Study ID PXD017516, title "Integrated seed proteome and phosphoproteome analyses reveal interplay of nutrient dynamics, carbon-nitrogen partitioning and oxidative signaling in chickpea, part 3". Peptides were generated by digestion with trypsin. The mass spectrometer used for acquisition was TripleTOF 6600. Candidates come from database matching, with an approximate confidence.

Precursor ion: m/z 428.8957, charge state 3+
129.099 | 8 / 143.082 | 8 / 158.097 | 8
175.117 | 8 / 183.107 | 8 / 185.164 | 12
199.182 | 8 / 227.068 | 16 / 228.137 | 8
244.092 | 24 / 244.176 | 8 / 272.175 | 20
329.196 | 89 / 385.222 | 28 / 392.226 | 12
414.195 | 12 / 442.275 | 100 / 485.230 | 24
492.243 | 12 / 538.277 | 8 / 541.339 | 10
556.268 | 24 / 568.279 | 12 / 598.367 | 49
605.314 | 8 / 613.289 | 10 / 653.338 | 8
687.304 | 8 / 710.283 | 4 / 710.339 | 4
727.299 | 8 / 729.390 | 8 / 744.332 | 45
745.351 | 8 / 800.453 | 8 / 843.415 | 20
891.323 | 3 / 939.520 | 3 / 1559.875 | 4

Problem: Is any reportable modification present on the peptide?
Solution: Negative.

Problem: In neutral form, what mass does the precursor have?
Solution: A neutral mass of 1283.665 Da follows from (m/z − 1.00728) × 3.

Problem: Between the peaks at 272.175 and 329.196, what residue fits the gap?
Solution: The gap comes to 57.021. The residue that fits is glycine (G), residue mass 57.021.

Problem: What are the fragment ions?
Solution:
y1	175.117
y2	272.175
y3	329.196
y4	442.275
y5	541.339
y6	598.367
y8	800.453
b2	244.092
b4	414.195
b5	485.230
b6	556.268
b7	687.304
b8	744.332
b9	843.415
b2-NH3	227.068
b8-NH3	727.299
AA internal	143.082

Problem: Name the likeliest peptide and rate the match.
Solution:
- DQVAAAMGVLGPR 99%